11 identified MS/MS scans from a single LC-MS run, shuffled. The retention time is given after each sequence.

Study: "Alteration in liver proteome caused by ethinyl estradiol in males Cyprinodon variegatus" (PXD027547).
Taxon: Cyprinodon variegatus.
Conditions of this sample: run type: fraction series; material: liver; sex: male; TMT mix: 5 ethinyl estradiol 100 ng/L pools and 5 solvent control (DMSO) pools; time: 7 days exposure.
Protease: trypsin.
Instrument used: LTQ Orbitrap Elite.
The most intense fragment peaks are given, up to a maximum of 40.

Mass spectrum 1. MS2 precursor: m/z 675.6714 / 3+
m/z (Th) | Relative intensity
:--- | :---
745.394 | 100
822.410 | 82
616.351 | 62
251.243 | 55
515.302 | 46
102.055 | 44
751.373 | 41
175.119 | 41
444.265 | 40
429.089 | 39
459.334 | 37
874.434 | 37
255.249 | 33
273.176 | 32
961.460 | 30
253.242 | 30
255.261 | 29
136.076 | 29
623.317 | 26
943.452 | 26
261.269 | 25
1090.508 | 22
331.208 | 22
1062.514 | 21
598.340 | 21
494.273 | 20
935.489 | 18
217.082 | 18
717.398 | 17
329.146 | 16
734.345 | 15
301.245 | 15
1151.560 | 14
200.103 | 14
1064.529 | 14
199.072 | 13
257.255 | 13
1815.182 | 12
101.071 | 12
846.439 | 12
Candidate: (+229.16)-VDATEESELAQEYGVR - near certain, 99%
Annotated peaks: Q immonium at 101.071, E immonium at 102.055, Y immonium at 136.076, y1 at 175.119, internal ES-18 at 199.072, internal AQ at 200.103, internal ES at 217.082, a1 at 301.245, internal AQE at 329.146, y3 at 331.208, b2 at 444.265, y4 at 494.273, b3 at 515.302, b4-18 at 598.340, b4 at 616.351, y5 at 623.317, a5 at 717.398, y6-17 at 734.345, b5 at 745.394, y6 at 751.373, y7 at 822.410, a6 at 846.439, b6 at 874.434, y8 at 935.489, b7-18 at 943.452, b7 at 961.460, a8 at 1062.514, y9 at 1064.529, b8 at 1090.508, y10 at 1151.560
Recorded at 122.8 min

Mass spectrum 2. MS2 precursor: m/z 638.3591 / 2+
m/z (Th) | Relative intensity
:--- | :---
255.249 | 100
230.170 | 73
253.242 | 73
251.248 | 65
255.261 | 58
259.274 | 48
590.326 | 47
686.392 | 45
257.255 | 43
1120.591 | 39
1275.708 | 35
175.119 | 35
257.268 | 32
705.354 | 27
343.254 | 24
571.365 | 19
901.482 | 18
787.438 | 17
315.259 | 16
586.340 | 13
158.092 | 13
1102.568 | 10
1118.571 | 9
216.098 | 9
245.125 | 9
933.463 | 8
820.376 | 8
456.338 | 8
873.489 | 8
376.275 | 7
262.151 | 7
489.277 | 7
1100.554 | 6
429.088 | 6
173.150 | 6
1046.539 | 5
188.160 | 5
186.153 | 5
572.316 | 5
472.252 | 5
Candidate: (+229.16)-LIDDTNLSR - near certain, 99%
Annotated peaks: y1-17 at 158.092, y1 at 175.119, whole tag at 230.170, y2-17 at 245.125, y2 at 262.151, a1 at 315.259, b1 at 343.254, b2 at 456.338, y4-17 at 472.252, y4 at 489.277, b3 at 571.365, y5-18 at 572.316, y5 at 590.326, b4 at 686.392, y6 at 705.354, b5 at 787.438, y7 at 820.376, a6 at 873.489, b6 at 901.482, y8 at 933.463, prec at 1275.708
Recorded at 95.8 min

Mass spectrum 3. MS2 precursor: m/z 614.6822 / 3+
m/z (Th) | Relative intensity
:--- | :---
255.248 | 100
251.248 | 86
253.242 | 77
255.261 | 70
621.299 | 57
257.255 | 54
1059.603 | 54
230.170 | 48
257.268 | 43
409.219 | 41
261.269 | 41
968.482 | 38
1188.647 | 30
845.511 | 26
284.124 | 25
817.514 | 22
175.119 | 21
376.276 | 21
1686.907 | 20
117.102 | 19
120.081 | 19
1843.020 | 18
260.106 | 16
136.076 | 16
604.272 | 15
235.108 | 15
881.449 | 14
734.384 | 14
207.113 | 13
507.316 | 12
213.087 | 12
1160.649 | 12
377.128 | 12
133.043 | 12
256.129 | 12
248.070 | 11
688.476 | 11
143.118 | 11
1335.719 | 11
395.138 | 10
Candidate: (+229.16)-K(+229.16)EEVDEFMK(+229.16) - near certain, 99%
Annotated peaks: F immonium at 120.081, whole tag at 230.170, y1 at 376.276, y2 at 507.316, a2 at 688.476, a3 at 817.514, b3 at 845.511, b5 at 1059.603, a6 at 1160.649, b6 at 1188.647, b7 at 1335.719
Recorded at 101.3 min

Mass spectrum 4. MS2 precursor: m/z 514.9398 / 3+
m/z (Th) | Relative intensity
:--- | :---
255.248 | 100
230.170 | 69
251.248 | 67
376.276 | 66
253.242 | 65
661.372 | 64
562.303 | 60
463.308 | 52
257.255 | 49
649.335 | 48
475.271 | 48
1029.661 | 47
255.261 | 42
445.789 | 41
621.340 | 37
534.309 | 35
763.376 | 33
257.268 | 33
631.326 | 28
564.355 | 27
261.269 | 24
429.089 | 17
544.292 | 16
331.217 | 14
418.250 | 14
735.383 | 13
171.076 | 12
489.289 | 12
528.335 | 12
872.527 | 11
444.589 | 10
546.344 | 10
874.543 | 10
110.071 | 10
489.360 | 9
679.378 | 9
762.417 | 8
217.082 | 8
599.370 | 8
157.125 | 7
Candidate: (+229.16)-TSGSSNTDTSK(+229.16) - near certain, 99%
Annotated peaks: whole tag at 230.170, b1 at 331.217, y1 at 376.276, b2 at 418.250, y2 at 463.308, b3 at 475.271, a4 at 534.309, b4-18 at 544.292, y3-18 at 546.344, b4 at 562.303, y3 at 564.355, a5 at 621.340, b5-18 at 631.326, b5 at 649.335, y4-18 at 661.372, y4 at 679.378, a6 at 735.383, y5-18 at 762.417, b6 at 763.376
Recorded at 39.5 min

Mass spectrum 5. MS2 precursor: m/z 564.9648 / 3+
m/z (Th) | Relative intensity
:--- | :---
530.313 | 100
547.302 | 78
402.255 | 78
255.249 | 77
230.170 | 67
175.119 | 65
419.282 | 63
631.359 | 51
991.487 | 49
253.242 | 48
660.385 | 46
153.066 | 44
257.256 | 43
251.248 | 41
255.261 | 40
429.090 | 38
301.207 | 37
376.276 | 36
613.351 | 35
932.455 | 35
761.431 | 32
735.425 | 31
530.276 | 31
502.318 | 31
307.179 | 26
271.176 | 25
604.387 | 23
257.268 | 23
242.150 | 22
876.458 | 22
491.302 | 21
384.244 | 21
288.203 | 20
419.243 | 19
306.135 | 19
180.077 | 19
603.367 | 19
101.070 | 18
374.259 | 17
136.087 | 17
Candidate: (+229.16)-ATQTADDTLQMIR - near certain, 99%
Annotated peaks: Q immonium at 101.070, y1 at 175.119, whole tag at 230.170, internal LQ at 242.150, y2-17 at 271.176, y2 at 288.203, b1 at 301.207, a2 at 374.259, b2-18 at 384.244, b2 at 402.255, y3 at 419.243, a3 at 502.318, y4-17 at 530.276, b3 at 530.313, y4 at 547.302, a4 at 603.367, b4-18 at 613.351, b4 at 631.359, y5 at 660.385, y6 at 761.431, y7 at 876.458, b7 at 932.455, y8 at 991.487
Recorded at 107.2 min

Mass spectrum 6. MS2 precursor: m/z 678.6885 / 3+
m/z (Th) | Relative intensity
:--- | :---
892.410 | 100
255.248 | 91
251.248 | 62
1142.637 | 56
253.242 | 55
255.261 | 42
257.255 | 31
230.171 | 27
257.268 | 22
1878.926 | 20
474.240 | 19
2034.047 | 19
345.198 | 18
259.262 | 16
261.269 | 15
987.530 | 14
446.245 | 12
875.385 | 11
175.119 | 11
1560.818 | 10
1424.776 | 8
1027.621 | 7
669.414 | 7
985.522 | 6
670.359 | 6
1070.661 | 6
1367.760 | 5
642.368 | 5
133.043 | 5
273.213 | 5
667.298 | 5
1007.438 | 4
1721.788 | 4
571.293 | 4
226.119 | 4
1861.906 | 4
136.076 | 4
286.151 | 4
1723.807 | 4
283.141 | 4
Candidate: (+229.16)-DEPVK(+229.16)DPQGFC(+57.02)QR - near certain, 99%
Annotated peaks: C(cam) immonium at 133.043, y1 at 175.119, whole tag at 230.171, internal PQG at 283.141, y2-17 at 286.151, b1 at 345.198, a2 at 446.245, b2 at 474.240, b3 at 571.293, a4 at 642.368, y5 at 667.298, internal PVK(+229.16)D at 669.414, b4 at 670.359, y7-17 at 875.385, y7 at 892.410, y8 at 1007.438, b5 at 1027.621, b6 at 1142.637, b8 at 1367.760, b9 at 1424.776, y11 at 1560.818, prec at 2034.047
Recorded at 75.3 min

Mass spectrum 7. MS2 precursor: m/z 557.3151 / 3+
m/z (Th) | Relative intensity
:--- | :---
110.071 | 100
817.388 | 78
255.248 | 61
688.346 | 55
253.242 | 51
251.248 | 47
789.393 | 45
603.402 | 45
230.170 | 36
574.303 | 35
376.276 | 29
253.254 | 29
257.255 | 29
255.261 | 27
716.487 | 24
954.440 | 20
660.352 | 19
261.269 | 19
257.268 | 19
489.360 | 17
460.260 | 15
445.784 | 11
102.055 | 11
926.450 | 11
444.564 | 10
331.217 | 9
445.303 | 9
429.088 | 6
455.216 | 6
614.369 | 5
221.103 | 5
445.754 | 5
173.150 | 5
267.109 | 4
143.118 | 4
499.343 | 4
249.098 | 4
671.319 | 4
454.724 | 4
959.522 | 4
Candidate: (+229.16)-TENNEHINLK(+229.16) - near certain, 99%
Annotated peaks: E immonium at 102.055, H immonium at 110.071, whole tag at 230.170, internal EH-18 at 249.098, internal EH at 267.109, b1 at 331.217, y1 at 376.276, b2 at 460.260, y2 at 489.360, b3 at 574.303, y3 at 603.402, a4 at 660.352, b4-17 at 671.319, b4 at 688.346, y4 at 716.487, a5 at 789.393, b5 at 817.388, a6 at 926.450, b6 at 954.440
Recorded at 64.6 min

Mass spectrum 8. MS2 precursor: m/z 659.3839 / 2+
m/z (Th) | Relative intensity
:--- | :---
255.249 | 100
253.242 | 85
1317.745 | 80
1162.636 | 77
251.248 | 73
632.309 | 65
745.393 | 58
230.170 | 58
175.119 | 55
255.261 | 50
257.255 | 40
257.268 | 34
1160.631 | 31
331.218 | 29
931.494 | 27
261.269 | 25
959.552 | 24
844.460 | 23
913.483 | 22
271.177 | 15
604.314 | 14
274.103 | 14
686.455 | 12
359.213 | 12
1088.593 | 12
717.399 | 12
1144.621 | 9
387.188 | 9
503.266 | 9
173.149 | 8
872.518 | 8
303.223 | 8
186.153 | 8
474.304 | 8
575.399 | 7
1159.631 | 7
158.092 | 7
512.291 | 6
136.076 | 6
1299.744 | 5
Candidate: (+229.16)-ESGELVSVLR - near certain, 99%
Annotated peaks: y1-17 at 158.092, y1 at 175.119, whole tag at 230.170, y2-17 at 271.177, internal SGE at 274.103, a1 at 331.218, b1 at 359.213, internal SGEL at 387.188, y4 at 474.304, b3 at 503.266, a4 at 604.314, b4 at 632.309, y6 at 686.455, a5 at 717.399, b5 at 745.393, b6 at 844.460, y8 at 872.518, b7-18 at 913.483, b7 at 931.494, y9 at 959.552
Recorded at 106.4 min

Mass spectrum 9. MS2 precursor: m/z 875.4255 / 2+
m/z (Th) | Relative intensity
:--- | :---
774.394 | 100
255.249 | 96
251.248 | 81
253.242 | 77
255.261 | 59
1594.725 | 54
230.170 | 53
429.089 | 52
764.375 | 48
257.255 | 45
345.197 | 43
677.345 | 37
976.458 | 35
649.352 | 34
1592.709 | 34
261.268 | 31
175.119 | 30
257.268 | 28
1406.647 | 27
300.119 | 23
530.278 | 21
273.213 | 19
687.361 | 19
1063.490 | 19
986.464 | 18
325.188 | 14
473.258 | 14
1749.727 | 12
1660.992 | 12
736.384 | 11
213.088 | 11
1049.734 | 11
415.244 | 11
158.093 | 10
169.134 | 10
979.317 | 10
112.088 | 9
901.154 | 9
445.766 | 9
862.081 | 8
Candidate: (+229.16)-DQGFSPDSPVQMGR - near certain, 99%
Annotated peaks: R-17 immonium at 112.088, y1-17 at 158.093, y1 at 175.119, whole tag at 230.170, internal SPD at 300.119, internal PVQ at 325.188, b1 at 345.197, b2 at 473.258, b3 at 530.278, a4 at 649.352, b4 at 677.345, y6 at 687.361, a5 at 736.384, b5 at 764.375, y7 at 774.394, b7 at 976.458, y9 at 986.464, b8 at 1063.490
Recorded at 98.4 min

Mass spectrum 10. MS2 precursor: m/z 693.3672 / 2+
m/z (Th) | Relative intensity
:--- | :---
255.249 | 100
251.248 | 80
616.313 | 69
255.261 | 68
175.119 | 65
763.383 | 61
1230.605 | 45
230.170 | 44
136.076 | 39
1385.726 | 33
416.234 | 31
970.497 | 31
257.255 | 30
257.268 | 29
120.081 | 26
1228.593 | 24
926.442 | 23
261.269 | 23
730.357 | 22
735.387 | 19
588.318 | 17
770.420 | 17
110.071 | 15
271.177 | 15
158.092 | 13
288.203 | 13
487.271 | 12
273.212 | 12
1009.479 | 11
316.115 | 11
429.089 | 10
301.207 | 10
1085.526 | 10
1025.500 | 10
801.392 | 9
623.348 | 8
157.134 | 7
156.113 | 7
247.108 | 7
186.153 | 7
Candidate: (+229.16)-ADAEFYTALR - near certain, 99%
Annotated peaks: F immonium at 120.081, Y immonium at 136.076, y1-17 at 158.092, y1 at 175.119, whole tag at 230.170, y2-17 at 271.177, a1 at 273.212, y2 at 288.203, b1 at 301.207, internal DAE at 316.115, b2 at 416.234, b3 at 487.271, a4 at 588.318, b4 at 616.313, y5 at 623.348, a5 at 735.387, b5 at 763.383, y6 at 770.420, b6 at 926.442, y8 at 970.497, b7-18 at 1009.479, y9 at 1085.526, prec at 1385.726
Recorded at 113.6 min

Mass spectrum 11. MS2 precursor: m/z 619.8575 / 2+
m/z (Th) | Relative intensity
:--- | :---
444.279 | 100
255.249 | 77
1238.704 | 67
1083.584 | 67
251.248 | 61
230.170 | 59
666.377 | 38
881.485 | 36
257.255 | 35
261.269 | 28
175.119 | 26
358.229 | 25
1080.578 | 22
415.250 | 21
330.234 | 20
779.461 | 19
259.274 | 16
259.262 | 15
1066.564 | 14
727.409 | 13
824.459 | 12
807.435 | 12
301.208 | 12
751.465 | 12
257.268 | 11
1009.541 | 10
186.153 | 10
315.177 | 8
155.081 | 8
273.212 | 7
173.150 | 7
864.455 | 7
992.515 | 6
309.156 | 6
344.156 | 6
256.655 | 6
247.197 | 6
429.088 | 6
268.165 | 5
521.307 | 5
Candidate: (+229.16)-QGPPGLVGER - near certain, 99%
Annotated peaks: y1 at 175.119, whole tag at 230.170, internal PGL at 268.165, internal GPPG at 309.156, a1 at 330.234, y3-17 at 344.156, b1 at 358.229, b2 at 415.250, internal PPGLVG at 521.307, b5 at 666.377, y7 at 727.409, a6 at 751.465, b6 at 779.461, y8-17 at 807.435, y8 at 824.459, y9-17 at 864.455, y9 at 881.485, prec at 1238.704
Recorded at 70.9 min